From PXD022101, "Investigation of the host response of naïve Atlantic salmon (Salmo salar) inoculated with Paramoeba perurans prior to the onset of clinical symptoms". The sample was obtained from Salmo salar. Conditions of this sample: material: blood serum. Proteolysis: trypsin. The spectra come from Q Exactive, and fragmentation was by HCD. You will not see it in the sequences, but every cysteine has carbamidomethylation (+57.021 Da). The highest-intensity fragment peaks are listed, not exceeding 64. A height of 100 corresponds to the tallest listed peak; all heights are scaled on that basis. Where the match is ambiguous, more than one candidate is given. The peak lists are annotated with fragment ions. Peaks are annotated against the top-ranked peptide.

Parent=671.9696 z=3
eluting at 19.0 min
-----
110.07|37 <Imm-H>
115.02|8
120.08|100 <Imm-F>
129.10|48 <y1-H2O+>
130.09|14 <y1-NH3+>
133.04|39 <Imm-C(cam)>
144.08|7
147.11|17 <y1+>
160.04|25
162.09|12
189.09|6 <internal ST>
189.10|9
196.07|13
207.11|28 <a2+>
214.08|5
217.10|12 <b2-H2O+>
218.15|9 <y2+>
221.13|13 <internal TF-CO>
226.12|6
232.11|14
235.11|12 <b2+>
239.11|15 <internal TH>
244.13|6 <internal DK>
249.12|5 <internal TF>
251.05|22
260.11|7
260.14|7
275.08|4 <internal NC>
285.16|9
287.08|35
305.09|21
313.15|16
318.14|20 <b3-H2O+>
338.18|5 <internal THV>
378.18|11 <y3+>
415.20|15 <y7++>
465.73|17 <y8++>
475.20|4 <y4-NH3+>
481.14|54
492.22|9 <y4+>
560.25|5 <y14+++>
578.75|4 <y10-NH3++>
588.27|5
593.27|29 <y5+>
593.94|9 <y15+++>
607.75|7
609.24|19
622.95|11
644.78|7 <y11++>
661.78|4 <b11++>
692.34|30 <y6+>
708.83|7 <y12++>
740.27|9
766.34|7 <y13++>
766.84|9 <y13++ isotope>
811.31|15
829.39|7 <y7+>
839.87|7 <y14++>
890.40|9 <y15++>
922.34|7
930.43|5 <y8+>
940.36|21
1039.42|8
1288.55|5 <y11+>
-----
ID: FSTFDKDQDTHVTNCAK - high
Formula: C85H128N24O31S
Calculated mass: 2012.8898 Da
Precursor mass error: -1.4 ppm
Share of listed intensity explained: 61%
Cleavages seen: 13 of 16
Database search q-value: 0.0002
Protein match: Microfibril-associated glycoprotein 4 (MFAP4, B5XCK0)
Protein positions: 170-186
Organism: Salmo salar
Neutral mass: 2012.887 Da
Order not shown by the fragments: F1-S2, D7-D9